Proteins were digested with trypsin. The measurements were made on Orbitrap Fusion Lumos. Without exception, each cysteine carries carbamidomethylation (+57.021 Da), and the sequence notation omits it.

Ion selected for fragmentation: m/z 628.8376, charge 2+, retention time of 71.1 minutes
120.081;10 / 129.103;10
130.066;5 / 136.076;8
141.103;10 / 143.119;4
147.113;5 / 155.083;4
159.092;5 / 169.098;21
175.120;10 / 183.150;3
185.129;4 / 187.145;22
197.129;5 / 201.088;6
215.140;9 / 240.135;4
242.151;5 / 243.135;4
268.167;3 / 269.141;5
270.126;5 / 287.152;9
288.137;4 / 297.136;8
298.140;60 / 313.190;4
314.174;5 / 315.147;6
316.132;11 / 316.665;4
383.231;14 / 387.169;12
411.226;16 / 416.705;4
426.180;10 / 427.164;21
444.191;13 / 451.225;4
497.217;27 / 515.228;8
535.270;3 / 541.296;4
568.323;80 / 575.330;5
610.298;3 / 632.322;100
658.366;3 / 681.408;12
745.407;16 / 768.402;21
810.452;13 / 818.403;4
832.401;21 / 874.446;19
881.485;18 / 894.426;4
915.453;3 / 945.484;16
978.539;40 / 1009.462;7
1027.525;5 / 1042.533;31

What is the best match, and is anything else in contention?
TLPAEIPAAAM[Oxidation]R
P(correct): 0.99

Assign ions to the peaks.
{"175.120": "y1", "187.145": "a2", "197.129": "b2-H2O", "215.140": "b2", "240.135": "PAA internal", "298.140": "PAE internal", "314.174": "AEI internal", "316.665": "y6(2+)", "383.231": "b4", "411.226": "LPAE internal", "535.270": "y5", "568.323": "y6-CH4SO", "632.322": "y6", "681.408": "y7-CH4SO", "745.407": "y7", "810.452": "y8-CH4SO", "874.446": "y8", "881.485": "y9-CH4SO", "945.484": "y9", "978.539": "y10-CH4SO", "1042.533": "y10"}